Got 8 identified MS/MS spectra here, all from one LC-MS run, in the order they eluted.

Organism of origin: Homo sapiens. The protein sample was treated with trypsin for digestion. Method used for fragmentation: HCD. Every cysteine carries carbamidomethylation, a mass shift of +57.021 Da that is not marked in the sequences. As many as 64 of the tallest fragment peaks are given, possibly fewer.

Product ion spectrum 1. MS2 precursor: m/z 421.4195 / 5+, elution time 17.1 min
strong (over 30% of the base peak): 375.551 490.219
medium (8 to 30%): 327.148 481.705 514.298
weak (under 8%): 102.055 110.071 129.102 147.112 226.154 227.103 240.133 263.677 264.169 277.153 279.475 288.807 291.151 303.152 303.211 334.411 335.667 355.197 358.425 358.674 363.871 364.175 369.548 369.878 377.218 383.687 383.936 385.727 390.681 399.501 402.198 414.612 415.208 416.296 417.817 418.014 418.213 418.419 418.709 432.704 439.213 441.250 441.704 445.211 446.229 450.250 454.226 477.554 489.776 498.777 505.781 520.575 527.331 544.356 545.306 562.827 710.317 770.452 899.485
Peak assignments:
m/z 147.112: y1
m/z 303.211: y2
m/z 416.296: y3
m/z 544.356: y4
m/z 770.452: y6
m/z 385.727: y6 2+
m/z 899.485: y7
m/z 450.250: y7 2+
m/z 514.298: y8 2+
m/z 562.827: y9 2+
m/z 375.551: y9 3+
m/z 335.667: b5 2+
m/z 364.175: b6 2+
m/z 432.704: b7 2+
m/z 288.807: b7 3+
m/z 490.219: b8 2+
m/z 327.148: b8 3+
m/z 402.198: b10 3+
m/z 445.211: b11 3+
m/z 477.554: b12 3+
m/z 520.575: b13 3+
m/z 129.102: y1-H2O
m/z 527.331: y4-NH3
m/z 264.169: y4-NH3 2+
m/z 377.218: y6-NH3 2+
m/z 441.250: y7-H2O 2+
m/z 505.781: y8-NH3 2+
m/z 710.317: b6-NH3
m/z 481.705: b8-NH3 2+
m/z 417.817: parent-H2O 5+
m/z 418.014: parent-NH3 5+
m/z 226.154: internal PK
m/z 227.103: internal EP
m/z 355.197: internal PKE
m/z 102.055: Imm-E
m/z 110.071: Imm-H
m/z 418.213: parent-NH3 5+ iso1
Suggested sequence: [Acetyl]-RRGEEGHDPKEPEQLRK
Confidence: 99%
Runners-up: none in contention

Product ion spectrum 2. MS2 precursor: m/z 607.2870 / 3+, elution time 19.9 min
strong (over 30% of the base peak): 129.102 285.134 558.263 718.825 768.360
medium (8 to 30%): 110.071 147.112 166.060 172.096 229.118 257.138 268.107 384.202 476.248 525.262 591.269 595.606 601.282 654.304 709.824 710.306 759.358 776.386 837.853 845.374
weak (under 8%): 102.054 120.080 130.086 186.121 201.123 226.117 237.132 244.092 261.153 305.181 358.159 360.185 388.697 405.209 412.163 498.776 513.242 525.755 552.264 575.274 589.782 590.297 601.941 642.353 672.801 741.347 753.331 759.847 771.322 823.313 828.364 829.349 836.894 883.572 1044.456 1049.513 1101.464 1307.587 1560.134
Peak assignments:
m/z 147.112: y1
m/z 1049.513: y9
m/z 525.262: y9 2+
m/z 589.782: y10 2+
m/z 654.304: y11 2+
m/z 718.825: y12 2+
m/z 768.360: y13 2+
m/z 129.102: y1-H2O
m/z 130.086: y1-NH3
m/z 709.824: y12-H2O 2+
m/z 710.306: y12-NH3 2+
m/z 759.358: y13-H2O 2+
m/z 759.847: y13-NH3 2+
m/z 753.331: b6-H2O
m/z 828.364: b14-H2O 2+
m/z 601.282: parent-H2O 3+
Suggested sequence: [Acetyl]-EIVEEEEKCKADGNK
Confidence: 99%
Runners-up: none in contention

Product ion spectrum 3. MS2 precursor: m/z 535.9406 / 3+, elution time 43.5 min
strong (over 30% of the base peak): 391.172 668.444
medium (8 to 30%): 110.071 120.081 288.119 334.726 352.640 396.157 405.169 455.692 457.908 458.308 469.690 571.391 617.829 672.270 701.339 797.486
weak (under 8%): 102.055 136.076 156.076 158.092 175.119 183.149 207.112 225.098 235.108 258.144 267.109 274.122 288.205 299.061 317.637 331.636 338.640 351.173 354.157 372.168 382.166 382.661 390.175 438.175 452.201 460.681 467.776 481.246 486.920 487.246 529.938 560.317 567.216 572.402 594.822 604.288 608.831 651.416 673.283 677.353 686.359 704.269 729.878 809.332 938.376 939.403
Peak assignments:
m/z 175.119: y1
m/z 288.205: y2
m/z 458.308: y4
m/z 571.391: y5
m/z 668.444: y6
m/z 334.726: y6 2+
m/z 797.486: y7
m/z 467.776: y8 2+
m/z 560.317: y10 2+
m/z 617.829: y11 2+
m/z 686.359: y12 2+
m/z 457.908: y12 3+
m/z 729.878: y13 2+
m/z 486.920: y13 3+
m/z 235.108: b2
m/z 372.168: b3
m/z 672.270: b6
m/z 809.332: b7
m/z 405.169: b7 2+
m/z 938.376: b8
m/z 469.690: b8 2+
m/z 158.092: y1-NH3
m/z 651.416: y6-NH3
m/z 677.353: y12-H2O 2+
m/z 354.157: b3-H2O
m/z 460.681: b8-H2O 2+
m/z 207.112: a2
m/z 529.938: parent-H2O 3+
m/z 225.098: internal SH
m/z 267.109: internal HE
m/z 438.175: internal HN[Deamidated]GQ
m/z 102.055: Imm-E
m/z 110.071: Imm-H
m/z 120.081: Imm-F
Suggested sequence: FSHN[Deamidated]GQHEPLGLLR
Confidence: 98%
Runners-up: none in contention

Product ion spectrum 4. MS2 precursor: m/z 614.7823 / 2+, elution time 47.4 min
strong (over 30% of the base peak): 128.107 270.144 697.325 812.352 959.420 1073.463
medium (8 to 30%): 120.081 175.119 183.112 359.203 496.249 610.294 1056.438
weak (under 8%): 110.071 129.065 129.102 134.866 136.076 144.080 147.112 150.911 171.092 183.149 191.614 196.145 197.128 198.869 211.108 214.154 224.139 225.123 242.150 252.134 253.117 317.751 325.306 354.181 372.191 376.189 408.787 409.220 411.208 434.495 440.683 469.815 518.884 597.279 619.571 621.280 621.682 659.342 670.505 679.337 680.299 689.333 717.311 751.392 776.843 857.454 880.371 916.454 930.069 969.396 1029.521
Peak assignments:
m/z 175.119: y1
m/z 409.220: y3
m/z 496.249: y4
m/z 610.294: y5
m/z 697.325: y6
m/z 812.352: y7
m/z 959.420: y8
m/z 1073.463: y9
m/z 270.144: b2
m/z 680.299: y6-NH3
m/z 1056.438: y9-NH3
m/z 252.134: b2-H2O
m/z 253.117: b2-NH3
m/z 128.107: a1
m/z 242.150: a2
m/z 120.081: Imm-F
m/z 136.076: Imm-Y
Suggested sequence: [Acetyl]-INFDSNSAYR
Confidence: 99%
Runners-up: none in contention

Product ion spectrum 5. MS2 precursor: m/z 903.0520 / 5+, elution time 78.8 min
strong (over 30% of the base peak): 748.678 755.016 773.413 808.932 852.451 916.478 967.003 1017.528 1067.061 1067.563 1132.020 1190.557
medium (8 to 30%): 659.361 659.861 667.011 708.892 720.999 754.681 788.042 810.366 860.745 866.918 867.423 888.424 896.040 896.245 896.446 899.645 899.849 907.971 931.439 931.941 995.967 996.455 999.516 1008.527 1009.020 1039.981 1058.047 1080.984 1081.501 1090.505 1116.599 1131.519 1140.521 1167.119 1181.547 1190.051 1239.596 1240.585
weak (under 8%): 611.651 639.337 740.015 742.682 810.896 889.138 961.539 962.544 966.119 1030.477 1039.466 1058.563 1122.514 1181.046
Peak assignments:
m/z 659.361: y12 2+
m/z 708.892: y13 2+
m/z 773.413: y14 2+
m/z 808.932: y15 2+
m/z 852.451: y16 2+
m/z 916.478: y17 2+
m/z 967.003: y18 2+
m/z 1017.528: y19 2+
m/z 1067.061: y20 2+
m/z 1116.599: y21 2+
m/z 1167.119: y22 2+
m/z 1090.505: b8
m/z 810.366: b12 2+
m/z 866.918: b13 2+
m/z 931.439: b14 2+
m/z 995.967: b15 2+
m/z 1039.466: b16 2+
m/z 1140.521: b18 2+
m/z 1190.051: b19 2+
m/z 1239.596: b20 2+
m/z 907.971: y17-NH3 2+
m/z 1008.527: y19-H2O 2+
m/z 1009.020: y19-NH3 2+
m/z 1058.047: y20-H2O 2+
m/z 1058.563: y20-NH3 2+
m/z 1030.477: b16-H2O 2+
m/z 1080.984: b17-H2O 2+
m/z 1081.501: b17-NH3 2+
m/z 1131.519: b18-H2O 2+
m/z 1132.020: b18-NH3 2+
m/z 1181.046: b19-H2O 2+
m/z 1181.547: b19-NH3 2+
m/z 899.645: parent-NH3 5+
m/z 659.861: y12 2+ iso1
m/z 867.423: b13 2+ iso1
m/z 899.849: parent-NH3 5+ iso1
m/z 931.941: b14 2+ iso1
m/z 1067.563: y20 2+ iso1
m/z 1190.557: b19 2+ iso1
Suggested sequence: [Acetyl]-NREELDKYWSQQIEESTTVVTTQSAEVGAAETTLTELRR
Confidence: 90%
Runners-up: none in contention

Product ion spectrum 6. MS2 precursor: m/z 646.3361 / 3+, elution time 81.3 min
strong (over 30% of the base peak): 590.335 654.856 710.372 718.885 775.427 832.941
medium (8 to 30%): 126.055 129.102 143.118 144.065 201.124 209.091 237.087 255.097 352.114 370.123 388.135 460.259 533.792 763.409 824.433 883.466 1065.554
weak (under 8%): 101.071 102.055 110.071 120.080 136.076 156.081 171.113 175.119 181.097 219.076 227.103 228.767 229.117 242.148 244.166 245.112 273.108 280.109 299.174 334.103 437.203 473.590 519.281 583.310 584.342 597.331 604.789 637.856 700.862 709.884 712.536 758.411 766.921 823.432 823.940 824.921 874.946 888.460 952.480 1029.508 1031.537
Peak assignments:
m/z 175.119: y1
m/z 763.409: y7
m/z 460.259: y8 2+
m/z 533.792: y9 2+
m/z 590.335: y10 2+
m/z 654.856: y11 2+
m/z 718.885: y12 2+
m/z 775.427: y13 2+
m/z 832.941: y14 2+
m/z 883.466: y15 2+
m/z 273.108: b2
m/z 388.135: b3
m/z 709.884: y12-H2O 2+
m/z 710.372: y12-NH3 2+
m/z 766.921: y13-NH3 2+
m/z 823.940: y14-H2O 2+
m/z 824.433: y14-NH3 2+
m/z 874.946: y15-NH3 2+
m/z 255.097: b2-H2O
m/z 370.123: b3-H2O
m/z 144.065: a1
m/z 245.112: a2
m/z 201.124: internal SI
m/z 229.117: internal DL
m/z 242.148: internal LQ
m/z 101.071: Imm-Q
m/z 102.055: Imm-E
m/z 120.080: Imm-F
Suggested sequence: [Acetyl]-ETDLQELFRPFGSISR
Confidence: 90%
Runners-up: none in contention

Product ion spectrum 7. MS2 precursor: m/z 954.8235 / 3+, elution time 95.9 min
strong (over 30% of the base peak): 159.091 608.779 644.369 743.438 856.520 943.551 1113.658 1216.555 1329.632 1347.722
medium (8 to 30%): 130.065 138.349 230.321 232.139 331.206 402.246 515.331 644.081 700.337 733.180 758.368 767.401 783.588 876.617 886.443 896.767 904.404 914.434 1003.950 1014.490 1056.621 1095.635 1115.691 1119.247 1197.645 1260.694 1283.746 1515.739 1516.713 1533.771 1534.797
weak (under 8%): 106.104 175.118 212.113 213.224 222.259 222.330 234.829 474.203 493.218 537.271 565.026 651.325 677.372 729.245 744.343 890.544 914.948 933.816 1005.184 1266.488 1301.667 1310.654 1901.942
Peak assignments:
m/z 175.118: y1
m/z 232.139: y2
m/z 331.206: y3
m/z 402.246: y4
m/z 515.331: y5
m/z 644.369: y6
m/z 743.438: y7
m/z 856.520: y8
m/z 943.551: y9
m/z 1056.621: y10
m/z 1113.658: y11
m/z 1260.694: y12
m/z 1347.722: y13
m/z 767.401: y14 2+
m/z 537.271: b5
m/z 700.337: b6
m/z 886.443: b8
m/z 1014.490: b9
m/z 1216.555: b11
m/z 608.779: b11 2+
m/z 1329.632: b12
m/z 1515.739: b13
m/z 758.368: b13 2+
m/z 1003.950: b18 2+
m/z 1095.635: y11-H2O
m/z 159.091: Imm-W
Suggested sequence: LQGTHYSVQSDIWSM[Oxidation]GLSLVELAVGR
Confidence: 99%
Runners-up: none in contention

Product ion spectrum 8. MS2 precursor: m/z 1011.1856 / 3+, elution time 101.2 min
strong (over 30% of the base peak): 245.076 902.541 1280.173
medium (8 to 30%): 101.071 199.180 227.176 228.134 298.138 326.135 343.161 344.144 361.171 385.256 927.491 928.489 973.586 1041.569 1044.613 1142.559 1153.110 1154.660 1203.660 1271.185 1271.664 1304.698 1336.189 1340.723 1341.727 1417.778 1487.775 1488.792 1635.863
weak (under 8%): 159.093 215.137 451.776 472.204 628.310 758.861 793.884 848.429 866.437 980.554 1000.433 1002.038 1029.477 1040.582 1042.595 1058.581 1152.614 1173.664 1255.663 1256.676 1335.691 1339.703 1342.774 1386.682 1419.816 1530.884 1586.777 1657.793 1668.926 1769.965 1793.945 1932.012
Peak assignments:
m/z 902.541: y8
m/z 451.776: y8 2+
m/z 973.586: y9
m/z 1044.613: y10
m/z 1173.664: y11
m/z 1304.698: y12
m/z 1417.778: y13
m/z 1530.884: y14
m/z 1932.012: y17
m/z 1002.038: y18 2+
m/z 1058.581: y19 2+
m/z 1152.614: y21 2+
m/z 1280.173: y24 2+
m/z 245.076: b2
m/z 344.144: b3
m/z 472.204: b4
m/z 1029.477: b19 2+
m/z 1271.185: y24-H2O 2+
m/z 1271.664: y24-NH3 2+
m/z 1335.691: y25-NH3 2+
m/z 326.135: b3-H2O
m/z 199.180: internal IL-CO
m/z 227.176: internal IL
m/z 228.134: internal VQ
m/z 343.161: internal DVQ
m/z 101.071: Imm-Q
m/z 1153.110: y21 2+ iso1
m/z 1336.189: y25-NH3 2+ iso1
Suggested sequence: EDVQPGTGMLAYTHILMEAAPGLLALYR selected as M+1
Confidence: 90%
Runners-up: none in contention